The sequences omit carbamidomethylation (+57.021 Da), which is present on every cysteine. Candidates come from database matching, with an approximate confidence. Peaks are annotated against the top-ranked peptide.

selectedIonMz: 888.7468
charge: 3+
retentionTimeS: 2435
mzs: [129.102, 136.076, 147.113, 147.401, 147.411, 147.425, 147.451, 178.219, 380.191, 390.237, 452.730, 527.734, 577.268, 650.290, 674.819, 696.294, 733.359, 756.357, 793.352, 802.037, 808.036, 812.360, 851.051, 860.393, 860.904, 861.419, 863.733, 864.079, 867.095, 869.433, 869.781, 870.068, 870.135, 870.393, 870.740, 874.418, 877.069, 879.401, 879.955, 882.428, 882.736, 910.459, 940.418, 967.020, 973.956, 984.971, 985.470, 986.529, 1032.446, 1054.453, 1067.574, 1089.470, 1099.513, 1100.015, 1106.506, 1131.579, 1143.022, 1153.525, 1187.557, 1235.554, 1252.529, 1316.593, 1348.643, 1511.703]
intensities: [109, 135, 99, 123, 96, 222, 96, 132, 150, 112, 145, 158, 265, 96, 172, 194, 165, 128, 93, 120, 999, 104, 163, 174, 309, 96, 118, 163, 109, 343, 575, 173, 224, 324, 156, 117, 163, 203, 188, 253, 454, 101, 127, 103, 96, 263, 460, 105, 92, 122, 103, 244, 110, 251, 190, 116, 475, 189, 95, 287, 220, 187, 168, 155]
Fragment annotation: y1 (147.113), y3 (390.237), y7 2+ (452.730), y9 (1106.506), y10 (1235.554), y11 (1348.643), y11 2+ (674.819), y12 (1511.703), y12 2+ (756.357), y16 2+ (984.971), y18 2+ (1099.513), y19 2+ (1143.022), y20 3+ (808.036), y21 3+ (851.051), b3 (380.191), b6 (696.294), b7 (793.352), b8 (940.418), b9 (1054.453), b9 2+ (527.734), b10 (1153.525), b10 2+ (577.268), b11 (1316.593), y1-H2O (129.102), y9-NH3 (1089.470), b11-NH3 2+ (650.290), prec-H2O 3+ (882.736), imm(Y) (136.076), y16 2+ iso1 (985.470), y18 2+ iso1 (1100.015)
Top candidate: LEHSNDPFNVYIESDAWQEKDK
Probability: 99%
Chemical formula: C118H170N30O41; Mass error: +1.7 ppm; Intensity explained: 54%

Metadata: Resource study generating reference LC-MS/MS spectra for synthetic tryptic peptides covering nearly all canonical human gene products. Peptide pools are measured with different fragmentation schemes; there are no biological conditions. The fragmentation method was HCD. Source: synthetic peptides.